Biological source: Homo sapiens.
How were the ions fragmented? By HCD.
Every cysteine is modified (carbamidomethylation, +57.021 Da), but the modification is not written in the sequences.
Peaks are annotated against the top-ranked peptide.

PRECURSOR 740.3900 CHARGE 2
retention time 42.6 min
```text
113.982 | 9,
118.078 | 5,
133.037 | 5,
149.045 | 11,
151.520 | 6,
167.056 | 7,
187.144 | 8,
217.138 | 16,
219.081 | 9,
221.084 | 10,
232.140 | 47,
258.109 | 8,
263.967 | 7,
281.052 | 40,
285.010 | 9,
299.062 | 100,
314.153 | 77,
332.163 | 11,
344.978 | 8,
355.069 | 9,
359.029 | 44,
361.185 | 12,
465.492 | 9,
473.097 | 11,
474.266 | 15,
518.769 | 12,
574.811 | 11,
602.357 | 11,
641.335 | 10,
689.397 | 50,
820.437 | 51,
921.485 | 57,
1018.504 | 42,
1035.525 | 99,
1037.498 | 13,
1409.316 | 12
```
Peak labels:
* 361.185 = y3 +RGQ[Deamidated]
* 474.266 = y4 +I
* 602.357 = y5 +K
* 689.397 = y6 +S
* 820.437 = y7 +M
* 921.485 = y8 +T
* 1035.525 = y9 +N
* 574.811 = y10^2 +I
* 332.163 = b3 +LSM
* 1018.504 = y9-NH3
* 314.153 = b3-H2O
* 219.081 = int. SM
Top candidate: LSMINTMSKIRGQ[Deamidated] (confidence 99%)
Calculated mass: 1478.7585 Da
Precursor error: +4.7 ppm
Explained intensity: 52%
Bond coverage: 8 of 12
Source protein: Endophilin-A1 (SH3GL2, Q99962)
Position in protein: 68-80
Protein's organism: Homo sapiens
Precursor neutral mass: 1478.765 Da
Residues whose order the peaks leave open: L1-M3, R11-Q13